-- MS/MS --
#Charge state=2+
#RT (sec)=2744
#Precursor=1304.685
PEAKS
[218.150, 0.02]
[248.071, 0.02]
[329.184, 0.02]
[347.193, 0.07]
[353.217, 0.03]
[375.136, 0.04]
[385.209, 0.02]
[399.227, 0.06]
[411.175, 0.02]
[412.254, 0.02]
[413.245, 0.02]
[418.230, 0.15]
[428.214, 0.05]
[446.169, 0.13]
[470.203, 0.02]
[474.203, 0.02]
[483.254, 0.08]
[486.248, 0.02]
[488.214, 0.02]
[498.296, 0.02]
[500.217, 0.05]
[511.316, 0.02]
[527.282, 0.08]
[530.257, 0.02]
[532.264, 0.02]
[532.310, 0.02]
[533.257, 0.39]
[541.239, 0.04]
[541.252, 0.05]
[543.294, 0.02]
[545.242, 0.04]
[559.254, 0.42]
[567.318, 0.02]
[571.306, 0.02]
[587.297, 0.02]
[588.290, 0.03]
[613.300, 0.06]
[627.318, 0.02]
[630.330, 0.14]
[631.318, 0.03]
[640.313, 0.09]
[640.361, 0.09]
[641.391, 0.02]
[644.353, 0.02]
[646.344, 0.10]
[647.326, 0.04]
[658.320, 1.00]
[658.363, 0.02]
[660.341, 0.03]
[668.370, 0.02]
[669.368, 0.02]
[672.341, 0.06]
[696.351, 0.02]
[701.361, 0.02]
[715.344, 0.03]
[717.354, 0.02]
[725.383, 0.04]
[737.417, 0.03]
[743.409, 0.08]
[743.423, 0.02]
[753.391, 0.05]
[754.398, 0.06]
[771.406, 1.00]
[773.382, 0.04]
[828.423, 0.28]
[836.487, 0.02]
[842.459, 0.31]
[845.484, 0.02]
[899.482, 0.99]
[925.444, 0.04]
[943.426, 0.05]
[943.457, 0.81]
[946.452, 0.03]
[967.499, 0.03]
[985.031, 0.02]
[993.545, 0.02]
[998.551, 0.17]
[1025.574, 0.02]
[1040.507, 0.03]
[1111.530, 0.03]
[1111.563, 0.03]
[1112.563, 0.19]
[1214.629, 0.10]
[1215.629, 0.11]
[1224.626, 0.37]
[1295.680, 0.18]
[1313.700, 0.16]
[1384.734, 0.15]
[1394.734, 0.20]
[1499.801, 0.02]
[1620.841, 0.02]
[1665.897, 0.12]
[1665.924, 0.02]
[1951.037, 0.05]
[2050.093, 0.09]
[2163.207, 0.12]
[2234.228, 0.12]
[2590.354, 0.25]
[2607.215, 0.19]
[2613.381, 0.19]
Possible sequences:
1. GAMDALVLGDPALAVTDVGPVIDAEAK: 0.99
Chemical formula: C114H190N28O39S
Bonds covered: 20 of 26
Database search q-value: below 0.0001
Species: Caulobacter vibrioides
Precursor neutral mass: 2607.355 Da
Residues the ladder does not order: G1-D4, T16-D17, P20-V21, A26-K27
Ion assignments: b7 658.320; b8 771.406; y9 899.482; b10 943.457; b6 559.254; y5 533.257; b13 1224.626; y8 842.459; b9 828.423; b15 1394.734; b14 1295.680; y10 998.551; y13 1313.700; y4 418.230; y14 1384.734; a7 630.330; b5 446.169; y23 2234.228; y17 1665.897; y22 2163.207; y12 iso1 1215.629; y12 1214.629; y6 646.344; y21 2050.093; b7-H2O 640.313; a8 743.409; y3 347.193; DALV internal 399.227; y20 1951.037; b8-H2O 753.391; b4 375.136; b10-H2O 925.444; b6-H2O 541.239; b11 1040.507; y20-NH3++ 967.499; b12 1111.530; PALA internal 353.217; y2 218.150; y3-H2O 329.184; VLGD internal 385.209

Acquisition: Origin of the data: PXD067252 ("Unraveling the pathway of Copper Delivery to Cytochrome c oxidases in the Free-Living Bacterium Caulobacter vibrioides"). Organism of origin: Caulobacter vibrioides NA1000. The sample: strain: NA1000; material: whole cells. The peptides come from proteins digested with trypsin. Spectra were acquired on timsTOF Pro.